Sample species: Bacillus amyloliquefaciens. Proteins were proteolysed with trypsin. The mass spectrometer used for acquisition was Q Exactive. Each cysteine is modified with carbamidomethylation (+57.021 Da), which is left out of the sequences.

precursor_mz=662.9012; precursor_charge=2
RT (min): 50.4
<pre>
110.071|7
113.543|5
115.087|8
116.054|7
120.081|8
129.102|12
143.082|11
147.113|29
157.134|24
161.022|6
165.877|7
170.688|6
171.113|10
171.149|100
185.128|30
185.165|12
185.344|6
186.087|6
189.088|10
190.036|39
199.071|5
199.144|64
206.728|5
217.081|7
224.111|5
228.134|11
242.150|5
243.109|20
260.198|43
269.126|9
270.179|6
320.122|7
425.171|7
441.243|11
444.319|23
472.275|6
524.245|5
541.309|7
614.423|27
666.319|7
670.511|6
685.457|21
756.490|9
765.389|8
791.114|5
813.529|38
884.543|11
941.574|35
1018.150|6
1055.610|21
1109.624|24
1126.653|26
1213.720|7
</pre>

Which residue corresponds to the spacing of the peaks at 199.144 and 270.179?
The gap comes to 71.035. The residue that fits is alanine (A), residue mass 71.037.

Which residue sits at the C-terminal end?
Lysine, written K.

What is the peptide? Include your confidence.
VVANGAGAAGIAIIK
Estimated confidence: 99%
Lower-ranked matches: none close

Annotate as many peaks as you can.
a2 (171.149) | b2 (199.144) | y2 (260.198) | y9 (813.529) | y11 (941.574) | int(IA) (185.128) | y1 (147.113) | y6 (614.423) | y13 (1126.653) | int(IA-CO) (157.134) | y13-NH3 (1109.624) | y4 (444.319) | y7 (685.457) | y12 (1055.610) | int(ANG) (243.109) | y1-H2O (129.102) | y10 (884.543) | b5 (441.243) | int(AA) (143.082) | int(VA) (171.113) | y8 (756.490) | int(AA-CO) (115.087) | b3 (270.179) | int(AN) (186.087) | int(AGI) (242.150)

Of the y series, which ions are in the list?
y1, y2, y4, y6, y7, y8, y9, y10, y11, y12 and y13.

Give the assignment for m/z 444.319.
m/z 444.319 corresponds to y4, i.e. the last 4 residues (AIIK), charge 1+.

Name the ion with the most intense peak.
That's a2 at m/z 171.149, in other words the first 2 residues (VV), charge 1+, minus CO.

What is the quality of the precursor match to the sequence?
Expected m/z 662.9010; deviation +0.3 ppm.